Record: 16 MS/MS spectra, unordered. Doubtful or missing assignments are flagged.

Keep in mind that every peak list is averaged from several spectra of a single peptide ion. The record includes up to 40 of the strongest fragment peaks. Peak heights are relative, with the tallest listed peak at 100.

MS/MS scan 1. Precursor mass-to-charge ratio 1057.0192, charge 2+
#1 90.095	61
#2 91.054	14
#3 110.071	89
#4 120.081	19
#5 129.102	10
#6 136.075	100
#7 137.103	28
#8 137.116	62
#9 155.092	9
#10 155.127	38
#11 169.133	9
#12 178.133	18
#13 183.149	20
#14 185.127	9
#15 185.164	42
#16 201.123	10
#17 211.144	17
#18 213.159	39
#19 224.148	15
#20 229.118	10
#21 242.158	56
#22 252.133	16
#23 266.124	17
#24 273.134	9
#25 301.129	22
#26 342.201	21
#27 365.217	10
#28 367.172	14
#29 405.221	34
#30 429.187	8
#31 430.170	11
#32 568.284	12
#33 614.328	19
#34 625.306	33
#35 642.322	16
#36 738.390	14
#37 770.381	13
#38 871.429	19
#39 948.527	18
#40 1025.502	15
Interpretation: LVEYHQM[Oxidation]T[Acetyl]APLIGYYSK[Acetyl]
Reliability: 90%
Lower-ranked matches: n/a
Modifications: oxidation on M7, acetylation on T8 and acetylation on K17; Elemental formula: C98H145N21O29S; Taxon: Escherichia coli; Residues whose order the peaks leave open: L1-V2, Y4-H5, M7-K17
Assignments:
Imm-H: 110.071
Imm-Y: 136.075
a2: 185.164
b2: 213.159
b3: 342.201
internal YHQ: 429.187
internal EYH: 430.170
a5: 614.328
b5: 642.322
b6: 770.381

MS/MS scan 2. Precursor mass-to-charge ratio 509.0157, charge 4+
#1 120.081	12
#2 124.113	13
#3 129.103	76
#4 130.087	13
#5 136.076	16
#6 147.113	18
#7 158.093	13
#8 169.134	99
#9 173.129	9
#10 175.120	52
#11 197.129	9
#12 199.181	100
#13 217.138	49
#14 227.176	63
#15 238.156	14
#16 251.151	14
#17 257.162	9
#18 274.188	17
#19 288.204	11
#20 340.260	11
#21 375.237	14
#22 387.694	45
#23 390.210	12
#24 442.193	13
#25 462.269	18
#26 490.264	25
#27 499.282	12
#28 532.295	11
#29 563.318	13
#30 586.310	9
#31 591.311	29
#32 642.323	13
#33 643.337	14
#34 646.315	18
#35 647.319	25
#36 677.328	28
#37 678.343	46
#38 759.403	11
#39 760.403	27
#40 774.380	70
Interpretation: ILILHADHEQNASTS[Formyl]TVR
Reliability: 40%
Lower-ranked matches: ILILHADHEQNAS[Formyl]TSTVR 35%; ILILHADHEQNAST[Formyl]STVR 15%
Positional isomers that this scan does not fully resolve.
Taxon: Escherichia coli
Assignments, assuming the first:
y1-NH3: 158.093
y1: 175.120
a2: 199.181
b2: 227.176
y2-NH3: 257.162
y2: 274.188
b3: 340.260
y3: 375.237
y4: 490.264
y5: 591.311
y6: 678.343

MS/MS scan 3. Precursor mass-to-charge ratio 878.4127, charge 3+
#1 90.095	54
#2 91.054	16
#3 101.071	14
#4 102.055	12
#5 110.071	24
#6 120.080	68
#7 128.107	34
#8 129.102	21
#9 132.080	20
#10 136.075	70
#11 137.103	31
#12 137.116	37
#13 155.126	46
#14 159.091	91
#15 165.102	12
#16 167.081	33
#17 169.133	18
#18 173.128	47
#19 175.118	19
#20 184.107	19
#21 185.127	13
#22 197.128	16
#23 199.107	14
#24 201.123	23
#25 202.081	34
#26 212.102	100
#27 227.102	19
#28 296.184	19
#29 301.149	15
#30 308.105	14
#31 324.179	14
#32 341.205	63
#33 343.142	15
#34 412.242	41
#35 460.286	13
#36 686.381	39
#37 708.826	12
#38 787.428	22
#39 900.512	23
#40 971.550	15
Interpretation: VT[Carbamidomethyl]PNM[Carbamidomethyl]STWR[Carbamidomethyl]PCDQVE[Carbamidomethyl]SAVAWK
Reliability: 15%
Lower-ranked matches: [Carbamidomethyl]-VT[Carbamidomethyl]PNM[Carbamidomethyl]STWR[Carbamidomethyl]PCDQVESAVAWK 15%; VT[Carbamidomethyl]PNM[Carbamidomethyl]STWR[Carbamidomethyl]PCD[Carbamidomethyl]QVESAVAWK 15%
Positional isomers that this scan does not fully resolve.
Assignments, assuming the first:
Imm-Q: 101.071
y1-H2O: 129.102
Imm-W: 159.091

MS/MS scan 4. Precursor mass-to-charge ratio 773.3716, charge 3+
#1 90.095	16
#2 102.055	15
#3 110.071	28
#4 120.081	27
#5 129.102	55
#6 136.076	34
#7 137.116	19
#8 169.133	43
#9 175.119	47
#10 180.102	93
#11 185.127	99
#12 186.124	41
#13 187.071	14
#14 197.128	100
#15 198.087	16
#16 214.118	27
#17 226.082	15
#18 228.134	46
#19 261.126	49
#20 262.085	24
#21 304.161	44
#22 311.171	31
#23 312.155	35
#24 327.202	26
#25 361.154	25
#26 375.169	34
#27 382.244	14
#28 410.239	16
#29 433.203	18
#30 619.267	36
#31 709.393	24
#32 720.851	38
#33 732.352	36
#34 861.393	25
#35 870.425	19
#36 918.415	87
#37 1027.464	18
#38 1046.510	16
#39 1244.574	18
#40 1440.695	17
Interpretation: IM[Oxidation]NVLGEPVDM[Carbamidomethyl]KGEIGEEER
Reliability: 75%
Lower-ranked matches: IM[Oxidation]NVLGEPVD[Carbamidomethyl]MKGEIGEEER 10%; IM[Oxidation]NVLGE[Carbamidomethyl]PVDMKGEIGEEER 10%
Positional isomers that this scan does not fully resolve.
Taxon: Escherichia coli
Assignments, assuming the first:
Imm-E: 102.055
y1: 175.119
b2-CH4SO: 197.128
b2: 261.126
y2: 304.161
b3-CH4SO: 311.171
internal PVD: 312.155
internal NVL: 327.202
internal M[Oxidation]NV: 361.154
b3: 375.169
b4-CH4SO: 410.239
y3: 433.203
y5: 619.267
b7-CH4SO: 709.393
b13-NH3^2+: 720.851
y6: 732.352
y7: 861.393
y8: 918.415
y9: 1046.510
b13-NH3: 1440.695

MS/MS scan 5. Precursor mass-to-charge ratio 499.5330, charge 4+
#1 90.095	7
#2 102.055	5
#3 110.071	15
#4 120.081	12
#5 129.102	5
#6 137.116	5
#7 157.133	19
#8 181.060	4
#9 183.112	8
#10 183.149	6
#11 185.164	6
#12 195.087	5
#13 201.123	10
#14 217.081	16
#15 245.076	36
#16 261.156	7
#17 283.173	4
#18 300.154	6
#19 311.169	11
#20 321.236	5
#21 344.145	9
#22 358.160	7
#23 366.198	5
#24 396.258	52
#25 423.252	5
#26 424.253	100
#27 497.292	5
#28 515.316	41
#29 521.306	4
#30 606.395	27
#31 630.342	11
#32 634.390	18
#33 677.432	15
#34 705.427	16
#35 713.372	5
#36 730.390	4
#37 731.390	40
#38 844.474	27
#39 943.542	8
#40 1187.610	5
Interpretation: RGSLPIALDEVITDGHK[Label:13C(6)15N(2)]R[Label:13C(6)15N(4)]
Reliability: 90%
Lower-ranked matches: n/a
Modifications: a heavy SILAC label on K17 and a heavy SILAC label on R18; Elemental formula: C73[13C]12H145N21[15N]6O27; Taxon: Escherichia coli; Residues whose order the peaks leave open: R1-L8, D9-E10, G15-H16, K17-R18
Assignments:
Imm-E: 102.055
Imm-H: 110.071
internal ALD: 300.154
y2: 321.236
internal DEV: 344.145
internal LDE: 358.160
y6^2+: 366.198
y4: 515.316
y5: 630.342
y6-H2O: 713.372
y6: 731.390
y7: 844.474
y8: 943.542
y10: 1187.610

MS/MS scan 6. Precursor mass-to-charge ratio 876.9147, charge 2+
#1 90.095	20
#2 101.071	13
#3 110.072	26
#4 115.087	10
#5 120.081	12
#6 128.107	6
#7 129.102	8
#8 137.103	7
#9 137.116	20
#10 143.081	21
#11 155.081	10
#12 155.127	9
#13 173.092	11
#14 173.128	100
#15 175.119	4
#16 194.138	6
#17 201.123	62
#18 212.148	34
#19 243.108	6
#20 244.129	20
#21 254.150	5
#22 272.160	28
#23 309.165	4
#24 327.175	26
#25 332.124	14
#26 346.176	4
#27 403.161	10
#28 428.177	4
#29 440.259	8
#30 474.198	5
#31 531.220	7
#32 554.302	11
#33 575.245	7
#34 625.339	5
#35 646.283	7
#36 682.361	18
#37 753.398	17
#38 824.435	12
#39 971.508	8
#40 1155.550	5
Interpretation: TVAAM[Carbamidomethyl]SDFAAGANID[Carbamidomethyl]GK
Reliability: 30%
Lower-ranked matches: TVAAM[Carbamidomethyl]SD[Carbamidomethyl]FAAGANIDGK 25%
Positional isomers that this scan does not fully resolve.
Assignments, assuming the first:
Imm-F: 120.081
y1-H2O: 129.102
a2: 173.128
b2: 201.123
internal GAN: 243.108
b3-H2O: 254.150
b3: 272.160

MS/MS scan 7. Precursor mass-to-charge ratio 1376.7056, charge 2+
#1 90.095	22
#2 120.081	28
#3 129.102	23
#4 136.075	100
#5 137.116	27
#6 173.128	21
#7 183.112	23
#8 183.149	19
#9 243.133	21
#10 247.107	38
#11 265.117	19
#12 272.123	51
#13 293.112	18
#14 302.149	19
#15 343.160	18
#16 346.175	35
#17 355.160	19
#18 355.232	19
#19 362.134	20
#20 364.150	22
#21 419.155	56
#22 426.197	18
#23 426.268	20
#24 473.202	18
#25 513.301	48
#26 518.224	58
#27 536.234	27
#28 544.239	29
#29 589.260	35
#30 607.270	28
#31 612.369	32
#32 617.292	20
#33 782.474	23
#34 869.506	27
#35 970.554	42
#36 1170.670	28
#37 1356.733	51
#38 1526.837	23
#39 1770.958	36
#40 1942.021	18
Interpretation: VGDYTVAIGN[Deamidated]PFGLGETVTSGIVSALGR[Deamidated]
Reliability: 60%
Lower-ranked matches: n/a
Assignments:
Imm-F: 120.081
a2: 129.102
Imm-Y: 136.075
b3: 272.123
internal PFG: 302.149
b5-H2O: 518.224
b5: 536.234
b6-H2O: 617.292

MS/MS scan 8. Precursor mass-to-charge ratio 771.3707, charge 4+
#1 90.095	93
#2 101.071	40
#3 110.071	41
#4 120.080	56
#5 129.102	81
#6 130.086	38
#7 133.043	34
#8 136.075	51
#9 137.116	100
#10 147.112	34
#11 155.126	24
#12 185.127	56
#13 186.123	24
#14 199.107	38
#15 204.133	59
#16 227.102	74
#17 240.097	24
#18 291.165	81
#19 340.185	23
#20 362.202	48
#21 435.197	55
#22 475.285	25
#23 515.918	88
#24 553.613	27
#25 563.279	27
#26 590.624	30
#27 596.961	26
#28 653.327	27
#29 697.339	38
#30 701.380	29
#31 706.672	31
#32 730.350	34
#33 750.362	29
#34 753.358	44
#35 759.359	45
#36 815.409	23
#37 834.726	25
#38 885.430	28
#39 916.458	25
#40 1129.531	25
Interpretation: YRDERYPT[Acetyl]QSPM[Oxidation]PLTVAC[Carbamidomethyl]ASPELASGK
Reliability: 90%
Lower-ranked matches: n/a
Modifications: acetylation on T8, oxidation on M12 and carbamidomethylation on C18; Elemental formula: C132H208N36O45S2; Taxon: Escherichia coli; Residues whose order the peaks leave open: Y1-D3, E4-S20, P21-E22
Assignments:
Imm-Q: 101.071
y1-H2O: 129.102
y1-NH3: 130.086
Imm-C(cam): 133.043
Imm-Y: 136.075
y1: 147.112
y2-H2O: 186.123
y2: 204.133
y3: 291.165
internal PEL: 340.185
y4: 362.202
b3: 435.197
y5: 475.285
y7: 701.380

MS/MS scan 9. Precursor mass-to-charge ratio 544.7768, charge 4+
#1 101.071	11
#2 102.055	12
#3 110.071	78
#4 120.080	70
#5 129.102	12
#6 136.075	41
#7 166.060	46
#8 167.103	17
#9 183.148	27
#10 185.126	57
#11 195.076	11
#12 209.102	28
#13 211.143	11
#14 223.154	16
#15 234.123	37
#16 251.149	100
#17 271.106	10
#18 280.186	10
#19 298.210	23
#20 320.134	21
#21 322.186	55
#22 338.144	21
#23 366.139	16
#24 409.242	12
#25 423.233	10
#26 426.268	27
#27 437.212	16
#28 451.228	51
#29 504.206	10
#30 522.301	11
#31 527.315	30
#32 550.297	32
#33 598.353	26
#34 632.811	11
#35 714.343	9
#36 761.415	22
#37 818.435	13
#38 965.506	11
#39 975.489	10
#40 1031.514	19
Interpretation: IHAEVPLSEM[Carbamidomethyl]FGYATQLR[Carbamidomethyl]
Reliability: 50%
Lower-ranked matches: IHAEVPLSE[Carbamidomethyl]MFGYATQLR[Carbamidomethyl] 5%
Positional isomers that this scan does not fully resolve.
Assignments, assuming the first:
Imm-Q: 101.071
Imm-E: 102.055
Imm-H: 110.071
Imm-F: 120.080
Imm-Y: 136.075
internal PL-CO: 183.148
internal HA: 209.102
internal PL: 211.143
a2: 223.154
b2: 251.149
internal HAE-H2O: 320.134
b3: 322.186
internal HAE: 338.144
a4: 423.233
internal HAEV: 437.212
b4: 451.228
a5: 522.301
b5: 550.297

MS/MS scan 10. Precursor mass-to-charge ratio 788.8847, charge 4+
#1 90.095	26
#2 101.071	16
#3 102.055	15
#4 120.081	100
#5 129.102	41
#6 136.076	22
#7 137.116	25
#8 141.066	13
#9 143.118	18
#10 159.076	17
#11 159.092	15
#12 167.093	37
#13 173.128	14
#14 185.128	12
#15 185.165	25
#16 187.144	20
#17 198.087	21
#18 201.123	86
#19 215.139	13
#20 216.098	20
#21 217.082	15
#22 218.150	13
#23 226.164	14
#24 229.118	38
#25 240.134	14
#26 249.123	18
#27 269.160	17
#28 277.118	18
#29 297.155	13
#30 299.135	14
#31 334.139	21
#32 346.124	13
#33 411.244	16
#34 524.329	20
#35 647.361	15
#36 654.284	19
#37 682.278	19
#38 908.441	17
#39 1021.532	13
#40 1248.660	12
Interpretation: DLFEGLLVSDLDGHPAPGVAESWDNK[Carbamidomethyl]DAK
Reliability: 20%
Lower-ranked matches: DLFEGLLVSDLDGH[Carbamidomethyl]PAPGVAESWDNKDAK 15%
Positional isomers that this scan does not fully resolve.
Assignments, assuming the first:
Imm-E: 102.055
Imm-F: 120.081
y1-H2O: 129.102
Imm-W: 159.092
y3^2+: 167.093
a2: 201.123
y2: 218.150
b2: 229.118
internal FEG: 334.139
b18-H2O^2+: 908.441

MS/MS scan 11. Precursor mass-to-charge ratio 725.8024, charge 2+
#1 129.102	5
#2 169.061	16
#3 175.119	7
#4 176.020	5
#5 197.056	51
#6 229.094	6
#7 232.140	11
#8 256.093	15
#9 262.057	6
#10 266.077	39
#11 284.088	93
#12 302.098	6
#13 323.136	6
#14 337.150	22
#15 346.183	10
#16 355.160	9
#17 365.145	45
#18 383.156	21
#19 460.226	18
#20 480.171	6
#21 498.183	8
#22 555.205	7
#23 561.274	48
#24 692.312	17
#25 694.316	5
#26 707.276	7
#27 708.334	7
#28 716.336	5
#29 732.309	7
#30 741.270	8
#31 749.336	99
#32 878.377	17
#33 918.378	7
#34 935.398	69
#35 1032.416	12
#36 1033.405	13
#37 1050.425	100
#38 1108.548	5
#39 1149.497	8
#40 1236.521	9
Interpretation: [Carbamyl]-NGSVDGEGMTNNGR
Reliability: 99%
Lower-ranked matches: n/a
Modifications: carbamylation on the N-terminus; Elemental formula: C53H87N21O25S; Residues whose order the peaks leave open: N1-G2
Assignments:
y1: 175.119
internal NN: 229.094
y2: 232.140
internal DGE-H2O: 284.088
internal DGE: 302.098
y3: 346.183
y4: 460.226
y5: 561.274
y6: 692.312
y7-NH3: 732.309
y7: 749.336
y8: 878.377
y9-NH3: 918.378
y9: 935.398
y10-H2O: 1032.416
y10-NH3: 1033.405
y10: 1050.425
y11: 1149.497
y12: 1236.521

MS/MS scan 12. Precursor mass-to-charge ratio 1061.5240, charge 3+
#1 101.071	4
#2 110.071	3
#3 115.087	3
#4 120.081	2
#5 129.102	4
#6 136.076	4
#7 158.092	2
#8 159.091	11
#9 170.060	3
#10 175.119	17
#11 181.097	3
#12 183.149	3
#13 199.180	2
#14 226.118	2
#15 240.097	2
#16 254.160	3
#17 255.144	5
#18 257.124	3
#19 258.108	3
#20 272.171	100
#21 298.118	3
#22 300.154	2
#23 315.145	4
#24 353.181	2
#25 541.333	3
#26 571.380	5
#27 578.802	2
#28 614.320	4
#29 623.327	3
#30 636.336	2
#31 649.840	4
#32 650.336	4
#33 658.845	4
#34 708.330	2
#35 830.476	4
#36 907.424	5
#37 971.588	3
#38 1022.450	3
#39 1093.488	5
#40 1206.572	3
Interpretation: IVMPPKPDENT[Carbamidomethyl]AALWQQLADAQSSFDPR
Reliability: 90%
Lower-ranked matches: n/a
Modifications: carbamidomethylation on T11; Elemental formula: C140H216N38O45S; Taxon: Escherichia coli; Residues whose order the peaks leave open: I1-Q17, A21-Q22, S23-D26
Assignments:
Imm-Q: 101.071
Imm-F: 120.081
y1-NH3: 158.092
Imm-W: 159.091
y1: 175.119
y2-H2O: 254.160
y2-NH3: 255.144
internal QQ: 257.124
internal ADA: 258.108
y2: 272.171
internal LAD: 300.154
internal WQ: 315.145
y6: 708.330
y8: 907.424
y9: 1022.450
y10: 1093.488
y11: 1206.572

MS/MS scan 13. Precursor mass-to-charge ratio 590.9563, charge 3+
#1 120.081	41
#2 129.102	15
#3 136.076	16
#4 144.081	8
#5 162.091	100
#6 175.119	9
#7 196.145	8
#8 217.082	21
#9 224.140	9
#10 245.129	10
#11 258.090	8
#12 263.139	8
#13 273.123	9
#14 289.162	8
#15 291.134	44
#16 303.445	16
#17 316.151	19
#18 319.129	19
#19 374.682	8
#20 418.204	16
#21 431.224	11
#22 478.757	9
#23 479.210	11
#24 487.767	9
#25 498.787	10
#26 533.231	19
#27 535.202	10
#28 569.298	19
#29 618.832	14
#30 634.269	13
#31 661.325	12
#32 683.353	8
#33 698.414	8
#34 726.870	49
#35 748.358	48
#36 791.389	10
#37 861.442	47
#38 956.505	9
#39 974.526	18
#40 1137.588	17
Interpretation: [Acetyl]-FESEVYILSKDEGGR
Reliability: 99%
Lower-ranked matches: n/a
Modifications: acetylation on the N-terminus; Elemental formula: C78H119N19O28; Residues whose order the peaks leave open: none
Assignments:
Imm-F: 120.081
Imm-Y: 136.076
a1: 162.091
y1: 175.119
internal ES: 217.082
internal VY: 263.139
y3: 289.162
a2: 291.134
internal SEV: 316.151
b2: 319.129
y7^2+: 374.682
y4: 418.204
y8^2+: 431.224
y9-H2O^2+: 478.757
internal SEVY: 479.210
y9^2+: 487.767
y5: 533.231
b4: 535.202
y10^2+: 569.298
y11^2+: 618.832
b5: 634.269
y6: 661.325
y12^2+: 683.353
y13^2+: 726.870
y7: 748.358
y14^2+: 791.389
y8: 861.442
y9: 974.526
y10: 1137.588

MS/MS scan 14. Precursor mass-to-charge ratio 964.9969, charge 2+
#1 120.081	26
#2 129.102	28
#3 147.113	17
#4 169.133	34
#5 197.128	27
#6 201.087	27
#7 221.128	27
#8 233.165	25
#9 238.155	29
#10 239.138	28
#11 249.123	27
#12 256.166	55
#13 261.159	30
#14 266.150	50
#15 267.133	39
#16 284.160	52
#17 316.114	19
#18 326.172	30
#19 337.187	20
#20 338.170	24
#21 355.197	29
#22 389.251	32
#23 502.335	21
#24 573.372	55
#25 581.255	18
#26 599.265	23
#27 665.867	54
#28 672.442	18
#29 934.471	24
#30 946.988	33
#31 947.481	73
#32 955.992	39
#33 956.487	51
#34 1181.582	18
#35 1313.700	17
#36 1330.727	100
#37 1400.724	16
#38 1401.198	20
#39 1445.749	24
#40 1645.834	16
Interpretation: [Acetyl]-QLAEDPFNNWVALNKK
Reliability: 99%
Lower-ranked matches: n/a
Modifications: acetylation on the N-terminus; Elemental formula: C88H133N23O26; Taxon: Escherichia coli; Residues whose order the peaks leave open: Q1-L2, P6-W10, N14-K15
Assignments:
Imm-F: 120.081
y1-H2O: 129.102
y1: 147.113
internal AE: 201.087
a2: 256.166
b2-H2O: 266.150
b2-NH3: 267.133
b2: 284.160
internal AED: 316.114
b3-H2O: 337.187
b3-NH3: 338.170
b3: 355.197
y3: 389.251
y4: 502.335
y5: 573.372
b5-H2O: 581.255
b5: 599.265
y11^2+: 665.867
y6: 672.442
prec-H2O^2+: 955.992
prec-NH3^2+: 956.487
y11-NH3: 1313.700
y11: 1330.727
y12: 1445.749
y14: 1645.834

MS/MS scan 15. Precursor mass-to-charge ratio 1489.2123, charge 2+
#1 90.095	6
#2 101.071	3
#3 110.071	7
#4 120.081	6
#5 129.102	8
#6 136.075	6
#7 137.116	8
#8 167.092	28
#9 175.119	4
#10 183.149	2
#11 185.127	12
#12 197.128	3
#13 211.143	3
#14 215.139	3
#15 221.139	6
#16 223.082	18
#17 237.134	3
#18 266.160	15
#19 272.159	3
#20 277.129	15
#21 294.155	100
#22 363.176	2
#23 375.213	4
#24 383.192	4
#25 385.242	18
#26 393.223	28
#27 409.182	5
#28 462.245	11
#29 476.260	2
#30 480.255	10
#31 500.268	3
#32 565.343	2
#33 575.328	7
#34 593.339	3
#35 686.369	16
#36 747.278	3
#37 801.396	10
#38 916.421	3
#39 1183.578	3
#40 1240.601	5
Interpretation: VH[Carbamidomethyl]VSISNEGADTYLFGPGIDDSVDLSR[Carbamidomethyl]
Reliability: 55%
Lower-ranked matches: n/a
Assignments:
Imm-H: 110.071
Imm-F: 120.081
Imm-Y: 136.075
a2: 266.160
b2: 294.155
b3-H2O: 375.213
internal PGID: 383.192
b3: 393.223
b4-H2O: 462.245
b4: 480.255
a5: 565.343
b5-H2O: 575.328
b5: 593.339
y23-H2O^2+: 1240.601

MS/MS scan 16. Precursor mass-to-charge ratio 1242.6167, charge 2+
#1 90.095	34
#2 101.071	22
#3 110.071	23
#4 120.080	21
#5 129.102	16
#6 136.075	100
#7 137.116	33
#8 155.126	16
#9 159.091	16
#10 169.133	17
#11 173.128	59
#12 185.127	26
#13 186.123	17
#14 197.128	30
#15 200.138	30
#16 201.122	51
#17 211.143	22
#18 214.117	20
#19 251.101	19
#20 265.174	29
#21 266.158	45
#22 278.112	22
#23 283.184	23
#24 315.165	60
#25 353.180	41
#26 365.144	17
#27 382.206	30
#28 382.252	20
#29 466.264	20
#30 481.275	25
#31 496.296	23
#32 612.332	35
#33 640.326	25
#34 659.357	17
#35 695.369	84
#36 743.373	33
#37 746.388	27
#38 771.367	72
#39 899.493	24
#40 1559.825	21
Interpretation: SINLM[Carbamidomethyl]EM[Carbamidomethyl]PGLNVGYLSYNVQK
Reliability: 50%
Lower-ranked matches: n/a
Assignments:
Imm-Q: 101.071
y1-H2O: 129.102
Imm-Y: 136.075
a2: 173.128
b2: 201.122
b3: 315.165
internal SYN: 365.144
internal PGLN: 382.206
internal PGLNV: 481.275

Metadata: Sample species: Escherichia coli. Fragmentation by HCD.